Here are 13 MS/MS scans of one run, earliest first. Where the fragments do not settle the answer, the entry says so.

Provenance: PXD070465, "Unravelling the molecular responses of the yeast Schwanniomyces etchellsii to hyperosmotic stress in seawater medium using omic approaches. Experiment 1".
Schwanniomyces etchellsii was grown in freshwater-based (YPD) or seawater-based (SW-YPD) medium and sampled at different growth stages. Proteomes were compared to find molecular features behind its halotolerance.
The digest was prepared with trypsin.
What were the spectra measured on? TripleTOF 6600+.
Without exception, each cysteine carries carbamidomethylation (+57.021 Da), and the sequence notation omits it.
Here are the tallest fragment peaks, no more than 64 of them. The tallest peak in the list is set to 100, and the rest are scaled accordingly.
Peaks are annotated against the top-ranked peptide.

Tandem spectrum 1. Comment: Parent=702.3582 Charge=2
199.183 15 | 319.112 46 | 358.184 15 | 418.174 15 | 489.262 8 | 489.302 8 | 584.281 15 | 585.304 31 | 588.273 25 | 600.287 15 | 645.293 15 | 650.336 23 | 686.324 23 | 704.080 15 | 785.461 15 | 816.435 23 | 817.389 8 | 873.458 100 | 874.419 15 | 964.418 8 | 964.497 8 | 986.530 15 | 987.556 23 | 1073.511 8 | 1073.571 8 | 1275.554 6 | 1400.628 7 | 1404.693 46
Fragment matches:
- 319.112: b3
- 418.174: b4
- 588.273: b6
- 686.324: y7-NH3
- 816.435: y8
- 873.458: y9
- 986.530: y10
Top hit: NGM(ox)VIGLGAGQQSR 90%
Mods: oxidation on M3
Calculated monoisotopic mass: 1402.6987 Da
Mass error: +2.2 ppm
Intensity explained: 44%

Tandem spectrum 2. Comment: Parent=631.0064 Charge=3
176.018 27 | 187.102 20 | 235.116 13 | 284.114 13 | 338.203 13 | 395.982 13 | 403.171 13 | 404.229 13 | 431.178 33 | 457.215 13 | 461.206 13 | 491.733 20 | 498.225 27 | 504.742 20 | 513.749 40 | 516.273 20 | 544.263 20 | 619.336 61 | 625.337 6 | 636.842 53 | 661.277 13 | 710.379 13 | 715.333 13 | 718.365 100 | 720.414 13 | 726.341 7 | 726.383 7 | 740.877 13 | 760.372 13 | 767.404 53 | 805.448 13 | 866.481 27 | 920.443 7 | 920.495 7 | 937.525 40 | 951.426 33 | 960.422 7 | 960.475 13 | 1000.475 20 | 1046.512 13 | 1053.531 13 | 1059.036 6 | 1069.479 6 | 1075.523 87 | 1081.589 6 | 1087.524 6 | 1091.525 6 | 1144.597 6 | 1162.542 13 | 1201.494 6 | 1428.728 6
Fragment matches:
- 619.336: b5
- 625.337: parent-NH3^3
- 636.842: y12^2
- 710.379: y6
- 767.404: y7
- 866.481: y8
- 920.495: y9-NH3
- 937.525: y9
Top hit: KYVLDPHTAVGVTATYR 90%
Mods: none
Calculated monoisotopic mass: 1889.9999 Da
Mass error: -1.4 ppm
Intensity explained: 25%

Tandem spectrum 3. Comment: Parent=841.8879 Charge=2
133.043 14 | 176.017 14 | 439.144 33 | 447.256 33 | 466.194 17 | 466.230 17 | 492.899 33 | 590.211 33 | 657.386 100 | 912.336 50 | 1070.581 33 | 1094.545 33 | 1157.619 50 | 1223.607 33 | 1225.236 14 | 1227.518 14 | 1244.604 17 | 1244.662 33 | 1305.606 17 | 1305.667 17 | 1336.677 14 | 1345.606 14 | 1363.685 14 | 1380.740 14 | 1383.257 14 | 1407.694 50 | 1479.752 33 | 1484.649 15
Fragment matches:
- 133.043: immonium C(cam)
- 447.256: y5
- 657.386: y7
- 912.336: b8
- 1070.581: y11
- 1157.619: y12
- 1244.662: y13
Top hit: YDCSSADINPIGGVSK 90%
Mods: only the fixed ones
Calculated monoisotopic mass: 1681.7618 Da
Mass error: -0.3 ppm
Intensity explained: 41%

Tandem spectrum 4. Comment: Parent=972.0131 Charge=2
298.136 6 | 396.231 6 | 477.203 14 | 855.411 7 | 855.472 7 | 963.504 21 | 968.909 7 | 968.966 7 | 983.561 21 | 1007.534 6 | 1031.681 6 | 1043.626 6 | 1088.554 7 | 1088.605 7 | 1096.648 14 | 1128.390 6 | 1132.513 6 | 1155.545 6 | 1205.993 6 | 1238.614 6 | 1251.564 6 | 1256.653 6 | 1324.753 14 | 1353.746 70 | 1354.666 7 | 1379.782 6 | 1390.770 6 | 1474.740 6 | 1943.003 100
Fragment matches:
- 855.472: y8
- 963.504: parent-NH3^2
- 983.561: y9
- 1088.554: b10
- 1096.648: y10
- 1353.746: y12
Top hit: LGANYAPCIKPQLEAAAR 60%

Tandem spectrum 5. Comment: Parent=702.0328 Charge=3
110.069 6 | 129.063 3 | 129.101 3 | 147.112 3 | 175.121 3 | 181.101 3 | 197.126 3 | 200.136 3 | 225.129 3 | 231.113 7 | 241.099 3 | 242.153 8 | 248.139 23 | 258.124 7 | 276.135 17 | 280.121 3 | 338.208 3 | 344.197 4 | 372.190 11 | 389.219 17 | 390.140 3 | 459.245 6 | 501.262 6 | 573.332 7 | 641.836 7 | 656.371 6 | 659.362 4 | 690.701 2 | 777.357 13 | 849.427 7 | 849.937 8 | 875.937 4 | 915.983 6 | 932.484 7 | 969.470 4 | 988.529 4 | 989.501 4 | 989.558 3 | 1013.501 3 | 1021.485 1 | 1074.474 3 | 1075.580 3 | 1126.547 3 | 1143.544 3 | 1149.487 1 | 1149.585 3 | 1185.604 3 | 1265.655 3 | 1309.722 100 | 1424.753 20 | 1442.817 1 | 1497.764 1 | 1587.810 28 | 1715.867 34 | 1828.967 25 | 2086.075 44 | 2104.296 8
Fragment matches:
- 175.121: y1
- 242.153: internal-LQ
- 248.139: a2
- 258.124: b2-H2O
- 276.135: b2
- 372.190: b3-NH3
- 389.219: b3
- 573.332: y5
- 777.357: b6-H2O
- 849.427: y15-H2O^2
- 849.937: y15-NH3^2
- 988.529: y17^2
- 1309.722: y12
- 1424.753: y13
- 1587.810: y14
- 1715.867: y15
- 1828.967: y16
Top hit: QFLQYDPSIRPGEPTVTR 90%
Mods: none
Calculated monoisotopic mass: 2103.0749 Da
Mass error: +0.8 ppm
Intensity explained: 64%

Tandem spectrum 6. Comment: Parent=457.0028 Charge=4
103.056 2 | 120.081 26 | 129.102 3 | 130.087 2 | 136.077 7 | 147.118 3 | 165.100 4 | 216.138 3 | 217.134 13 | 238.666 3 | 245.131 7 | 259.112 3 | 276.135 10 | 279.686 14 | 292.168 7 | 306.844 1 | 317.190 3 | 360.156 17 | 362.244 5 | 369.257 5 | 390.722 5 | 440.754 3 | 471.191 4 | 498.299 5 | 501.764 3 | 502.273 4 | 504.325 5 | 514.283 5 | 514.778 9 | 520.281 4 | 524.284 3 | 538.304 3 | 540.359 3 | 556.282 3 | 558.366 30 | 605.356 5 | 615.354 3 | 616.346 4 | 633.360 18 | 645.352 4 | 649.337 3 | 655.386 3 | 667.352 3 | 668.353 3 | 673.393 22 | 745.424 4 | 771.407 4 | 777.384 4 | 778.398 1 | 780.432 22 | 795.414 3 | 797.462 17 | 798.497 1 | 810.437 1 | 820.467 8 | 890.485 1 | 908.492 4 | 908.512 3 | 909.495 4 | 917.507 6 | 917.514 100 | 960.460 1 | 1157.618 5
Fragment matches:
- 120.081: immonium F
- 129.102: y1-H2O
- 130.087: y1-NH3
- 136.077: immonium Y
- 216.138: internal-SK
- 217.134: internal-PF-CO
- 245.131: internal-PF
- 276.135: internal-FQ
- 279.686: y5^2
- 292.168: b2
- 317.190: b5^2
- 360.156: internal-PFD
- 362.244: y3
- 390.722: b6^2
- 504.325: b4
- 514.283: y9-H2O^2
- 514.778: y9-NH3^2
- 540.359: y5-H2O
- 556.282: internal-PFDPV
- 558.366: y5
- 615.354: b5-H2O
- 616.346: b5-NH3
- 633.360: b5
- 655.386: y6-H2O
- 673.393: y6
- 780.432: b6
- 820.467: y7
- 890.485: b7-H2O
- 908.492: b7
- 909.495: b7+i
- 917.507: y8
Top hit: YKVIEFQPFDPVSKK 99%
Mods: none
Calculated monoisotopic mass: 1823.9822 Da
Mass error: -0.0 ppm
Intensity explained: 56%

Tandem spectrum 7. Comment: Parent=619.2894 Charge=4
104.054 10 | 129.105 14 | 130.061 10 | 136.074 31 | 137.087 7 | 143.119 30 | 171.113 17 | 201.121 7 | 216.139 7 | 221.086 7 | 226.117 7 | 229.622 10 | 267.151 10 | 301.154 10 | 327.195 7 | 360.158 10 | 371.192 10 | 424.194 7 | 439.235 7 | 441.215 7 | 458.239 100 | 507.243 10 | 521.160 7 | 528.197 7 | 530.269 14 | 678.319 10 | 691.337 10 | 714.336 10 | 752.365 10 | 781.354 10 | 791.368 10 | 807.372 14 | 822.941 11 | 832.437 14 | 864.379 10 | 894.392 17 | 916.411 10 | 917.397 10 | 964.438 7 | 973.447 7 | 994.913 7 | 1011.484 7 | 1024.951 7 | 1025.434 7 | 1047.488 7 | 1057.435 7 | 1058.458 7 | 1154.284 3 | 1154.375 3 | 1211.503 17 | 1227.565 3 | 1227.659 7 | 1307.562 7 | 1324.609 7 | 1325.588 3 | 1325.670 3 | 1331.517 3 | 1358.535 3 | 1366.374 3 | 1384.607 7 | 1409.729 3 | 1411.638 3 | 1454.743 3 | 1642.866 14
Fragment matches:
- 104.054: immonium M
- 136.074: immonium Y
- 143.119: a2
- 171.113: b2
- 229.622: y4^2
- 360.158: internal-MDL
- 441.215: y4-NH3
- 458.239: y4
- 530.269: b5
- 678.319: y6
- 714.336: y12^2
- 807.372: y7
- 894.392: y8
- 916.411: y16^2
- 964.438: y17-NH3^2
- 1047.488: b10
Top hit: AVMDLLGSEMQNKYSEGYPGER 90%
Mods: none
Calculated monoisotopic mass: 2473.1254 Da
Mass error: +1.3 ppm
Intensity explained: 46%

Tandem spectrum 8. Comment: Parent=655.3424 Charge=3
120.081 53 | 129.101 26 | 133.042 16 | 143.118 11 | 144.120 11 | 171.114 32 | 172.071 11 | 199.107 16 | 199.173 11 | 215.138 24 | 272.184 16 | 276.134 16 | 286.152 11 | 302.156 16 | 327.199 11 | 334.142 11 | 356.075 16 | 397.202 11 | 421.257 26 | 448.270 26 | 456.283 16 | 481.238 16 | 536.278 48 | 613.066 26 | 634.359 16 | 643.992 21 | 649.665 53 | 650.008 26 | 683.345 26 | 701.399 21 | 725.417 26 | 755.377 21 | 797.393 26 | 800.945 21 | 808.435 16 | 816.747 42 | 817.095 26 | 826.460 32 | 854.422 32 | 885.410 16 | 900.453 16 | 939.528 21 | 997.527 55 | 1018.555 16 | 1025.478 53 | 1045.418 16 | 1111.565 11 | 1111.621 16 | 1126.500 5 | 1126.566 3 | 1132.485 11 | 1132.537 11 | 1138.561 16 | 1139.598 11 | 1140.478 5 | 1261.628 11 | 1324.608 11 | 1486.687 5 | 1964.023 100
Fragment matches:
- 120.081: immonium F
- 421.257: y3
- 536.278: y4
- 649.665: parent-NH3^3
- 683.345: y5
- 725.417: b6
- 797.393: y6
- 808.435: b7-H2O
- 826.460: b7
- 854.422: y7
- 939.528: b8
- 1025.478: y9
- 1138.561: y10
- 1964.023: parent
Top hit: (pyro)-QLLLHHTLGNGNFDVFR 99%
Mods: cyclisation to pyroglutamate on the N-terminus
Calculated monoisotopic mass: 1963.0064 Da
Mass error: -0.5 ppm
Intensity explained: 41%

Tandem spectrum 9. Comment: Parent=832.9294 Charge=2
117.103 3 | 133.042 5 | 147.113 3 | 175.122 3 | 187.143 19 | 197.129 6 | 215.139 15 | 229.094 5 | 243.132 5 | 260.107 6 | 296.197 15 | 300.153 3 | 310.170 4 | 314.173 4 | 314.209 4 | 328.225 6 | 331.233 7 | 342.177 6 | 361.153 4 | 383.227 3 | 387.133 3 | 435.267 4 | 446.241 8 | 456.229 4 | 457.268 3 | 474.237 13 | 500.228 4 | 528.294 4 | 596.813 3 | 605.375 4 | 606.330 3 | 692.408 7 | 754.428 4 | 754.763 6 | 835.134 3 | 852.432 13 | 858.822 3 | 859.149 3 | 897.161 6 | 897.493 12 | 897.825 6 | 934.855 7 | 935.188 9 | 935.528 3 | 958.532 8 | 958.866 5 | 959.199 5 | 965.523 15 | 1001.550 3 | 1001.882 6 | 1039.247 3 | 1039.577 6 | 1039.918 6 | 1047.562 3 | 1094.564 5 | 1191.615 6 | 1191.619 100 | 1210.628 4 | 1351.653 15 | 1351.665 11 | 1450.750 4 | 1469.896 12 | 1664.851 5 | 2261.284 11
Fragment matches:
- 133.042: immonium C(cam)
- 175.122: y1
- 187.143: a2
- 197.129: b2-H2O
- 215.139: b2
- 243.132: internal-EL
- 260.107: internal-VC
- 296.197: b3-H2O
- 314.209: b3
- 361.153: internal-TVC
- 387.133: internal-CPE
- 435.267: y3
- 446.241: a4
- 456.229: b4-H2O
- 474.237: b4
- 605.375: y5
- 692.408: y6
- 852.432: y7
- 965.523: y8
- 1094.564: y9
- 1191.619: y10
- 1351.653: y11
- 1664.851: parent
Top hit: LTVCPELCSGLFIR 99%
Mods: only the fixed ones
Calculated monoisotopic mass: 1663.8426 Da
Mass error: +1.0 ppm
Intensity explained: 56%

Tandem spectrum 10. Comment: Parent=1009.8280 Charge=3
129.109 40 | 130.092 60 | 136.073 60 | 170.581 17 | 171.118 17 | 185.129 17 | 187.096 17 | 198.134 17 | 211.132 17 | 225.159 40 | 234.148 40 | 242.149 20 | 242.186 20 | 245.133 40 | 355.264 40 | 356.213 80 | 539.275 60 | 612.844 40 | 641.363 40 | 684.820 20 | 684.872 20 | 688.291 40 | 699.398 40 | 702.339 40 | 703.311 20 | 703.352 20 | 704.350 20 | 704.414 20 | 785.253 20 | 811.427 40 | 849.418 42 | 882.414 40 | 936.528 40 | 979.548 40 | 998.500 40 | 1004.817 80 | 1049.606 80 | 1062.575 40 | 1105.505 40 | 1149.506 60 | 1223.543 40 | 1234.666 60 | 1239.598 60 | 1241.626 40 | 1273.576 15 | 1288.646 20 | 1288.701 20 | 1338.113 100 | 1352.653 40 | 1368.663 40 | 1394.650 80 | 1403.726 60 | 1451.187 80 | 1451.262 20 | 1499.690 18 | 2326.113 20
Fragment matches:
- 136.073: immonium Y
- 225.159: b2-NH3
- 234.148: y2
- 242.186: b2
- 355.264: b3
- 539.275: y5
- 702.339: y6
- 849.418: y7
- 1239.598: y10
- 1288.701: b11
- 1403.726: b12
- 2326.113: b19
Top hit: KLIETFNEIAEDQEQFDKFYSAFSK 90%
Mods: none
Calculated monoisotopic mass: 3026.4549 Da
Mass error: +2.4 ppm
Intensity explained: 23%

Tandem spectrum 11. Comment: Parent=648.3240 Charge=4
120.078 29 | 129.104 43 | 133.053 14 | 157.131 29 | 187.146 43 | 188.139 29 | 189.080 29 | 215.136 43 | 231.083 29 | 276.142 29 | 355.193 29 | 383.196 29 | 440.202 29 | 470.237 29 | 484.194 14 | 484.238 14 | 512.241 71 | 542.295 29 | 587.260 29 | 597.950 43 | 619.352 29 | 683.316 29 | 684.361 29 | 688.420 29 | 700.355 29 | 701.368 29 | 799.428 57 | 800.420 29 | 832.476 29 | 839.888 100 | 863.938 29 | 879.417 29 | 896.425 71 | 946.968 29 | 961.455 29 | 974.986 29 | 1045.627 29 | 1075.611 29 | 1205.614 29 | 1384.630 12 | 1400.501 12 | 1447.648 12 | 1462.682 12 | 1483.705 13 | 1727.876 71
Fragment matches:
- 355.193: y3-H2O
- 383.196: b4-H2O
- 512.241: b5-H2O
- 597.950: y14^3
- 700.355: b7
- 799.428: b8
- 839.888: y13^2
- 896.425: y14^2
- 1205.614: y9
- 1462.682: y11
Top hit: ESALELGVLSEQEFDEWVRPEK 60%

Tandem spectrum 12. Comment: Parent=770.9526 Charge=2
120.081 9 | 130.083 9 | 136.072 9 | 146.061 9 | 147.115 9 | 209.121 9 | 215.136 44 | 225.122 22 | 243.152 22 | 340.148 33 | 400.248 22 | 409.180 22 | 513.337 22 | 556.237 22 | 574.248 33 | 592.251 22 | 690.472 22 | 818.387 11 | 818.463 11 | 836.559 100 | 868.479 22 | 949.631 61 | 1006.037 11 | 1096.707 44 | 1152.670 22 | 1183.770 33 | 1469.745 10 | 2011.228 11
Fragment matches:
- 120.081: immonium F
- 147.115: y1
- 215.136: a2
- 225.122: b2-H2O
- 340.148: b3-H2O
- 400.248: y4
- 513.337: y5
- 574.248: b5-H2O
- 592.251: b5
- 836.559: y8
- 949.631: y9
- 1096.707: y10
Top hit: EIDSFIPILLPGVK 90%
Mods: none
Calculated monoisotopic mass: 1539.8912 Da
Mass error: -0.4 ppm
Intensity explained: 62%

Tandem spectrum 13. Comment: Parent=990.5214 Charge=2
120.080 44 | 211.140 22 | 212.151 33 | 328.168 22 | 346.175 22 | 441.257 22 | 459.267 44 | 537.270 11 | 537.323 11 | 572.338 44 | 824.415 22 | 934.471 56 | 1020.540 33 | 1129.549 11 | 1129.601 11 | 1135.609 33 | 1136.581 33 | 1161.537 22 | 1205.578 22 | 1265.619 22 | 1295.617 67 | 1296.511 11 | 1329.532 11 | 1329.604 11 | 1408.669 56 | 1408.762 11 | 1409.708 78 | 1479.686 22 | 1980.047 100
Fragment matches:
- 120.080: immonium F
- 211.140: b2
- 346.175: internal-PFT
- 441.257: b4-H2O
- 459.267: b4
- 572.338: b5
- 1020.540: y9
- 1205.578: b10
- 1295.617: y11
- 1408.669: y12
Top hit: IPFTLICDNMVTSLISR 90%
Mods: only the fixed ones
Calculated monoisotopic mass: 1979.0220 Da
Mass error: +3.2 ppm
Intensity explained: 41%